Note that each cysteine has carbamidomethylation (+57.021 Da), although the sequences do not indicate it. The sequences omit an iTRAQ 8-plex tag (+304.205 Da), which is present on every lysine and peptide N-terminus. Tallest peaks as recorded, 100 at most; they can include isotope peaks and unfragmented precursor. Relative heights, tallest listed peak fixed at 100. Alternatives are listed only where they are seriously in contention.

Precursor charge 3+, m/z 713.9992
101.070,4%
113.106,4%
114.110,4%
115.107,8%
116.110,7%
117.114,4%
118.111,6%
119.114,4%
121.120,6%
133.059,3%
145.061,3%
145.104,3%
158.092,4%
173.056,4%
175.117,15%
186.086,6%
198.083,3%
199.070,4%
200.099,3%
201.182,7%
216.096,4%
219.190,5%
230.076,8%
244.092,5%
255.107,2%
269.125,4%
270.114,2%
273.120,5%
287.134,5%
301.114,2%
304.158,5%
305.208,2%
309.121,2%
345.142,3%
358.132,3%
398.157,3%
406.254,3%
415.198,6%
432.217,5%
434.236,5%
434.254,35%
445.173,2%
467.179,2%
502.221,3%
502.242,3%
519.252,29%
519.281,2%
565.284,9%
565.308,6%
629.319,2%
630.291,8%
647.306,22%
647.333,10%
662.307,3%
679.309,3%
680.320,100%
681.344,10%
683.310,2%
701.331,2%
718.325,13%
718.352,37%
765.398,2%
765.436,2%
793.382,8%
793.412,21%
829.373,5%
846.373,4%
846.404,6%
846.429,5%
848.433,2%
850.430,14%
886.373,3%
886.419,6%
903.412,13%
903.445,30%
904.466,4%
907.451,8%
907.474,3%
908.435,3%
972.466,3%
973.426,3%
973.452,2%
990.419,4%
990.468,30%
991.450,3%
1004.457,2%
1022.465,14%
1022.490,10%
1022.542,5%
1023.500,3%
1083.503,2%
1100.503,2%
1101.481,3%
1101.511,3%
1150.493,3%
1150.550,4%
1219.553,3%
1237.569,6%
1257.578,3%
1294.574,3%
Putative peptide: EMDIGGDQSGQAQSQER, 0.99
Modified residues: only the fixed ones | Theoretical neutral mass: 2138.9805 Da | Mass error: -2.2 ppm | Bond coverage: 16 of 16 | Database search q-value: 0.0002 | Protein match: Nucleoside phosphorylase domain-containing protein (Ahy_A07g034081, A0A445CB97) | Organism: Arachis hypogaea | Observed mass: 2138.976 Da
Assigned peaks:
y1 175.117
y2 304.158
y3 432.217
y4 519.252
y5 647.306
y6 718.352
y7 846.404
y8 903.412
y9 990.468
b1 434.254
b2 565.284
b3 680.320
b4 793.412
b5 850.430
b6 907.451
b7 1022.465
b8 1150.550
b9 1237.569
b10 1294.574
y1-NH3 158.092
y2-NH3 287.134
y3-NH3 415.198
y4-NH3 502.221
y5-NH3 630.291
y6-NH3 701.331
y7-NH3 829.373
y9-H2O 972.466
y9-NH3 973.426
y10-H2O 1100.503
y10-NH3 1101.481
b3-H2O 662.307
b7-H2O 1004.457
b9-H2O 1219.553
a1 406.254
SG internal 145.061
GD internal 173.056
GQ internal 186.086
QS internal 216.096
GGD internal 230.076
DQ internal 244.092
QSG-H2O internal 255.107
QSG internal 273.120
GDQ internal 301.114
SQE internal 345.142
GGDQ internal 358.132
immonium Q 101.070
reporter ion 113.106
reporter ion 114.110
reporter ion 115.107
reporter ion 116.110
reporter ion 117.114
reporter ion 118.111
reporter ion 119.114
reporter ion 121.120
y10-H2O isotope 1101.511

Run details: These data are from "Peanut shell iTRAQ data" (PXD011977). The sample was sourced from Arachis hypogaea. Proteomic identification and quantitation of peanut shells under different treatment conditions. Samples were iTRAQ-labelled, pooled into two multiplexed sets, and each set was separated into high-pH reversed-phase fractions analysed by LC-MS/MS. Proteins were subjected to digestion with trypsin. Tandem mass spectra were obtained on TripleTOF 5600.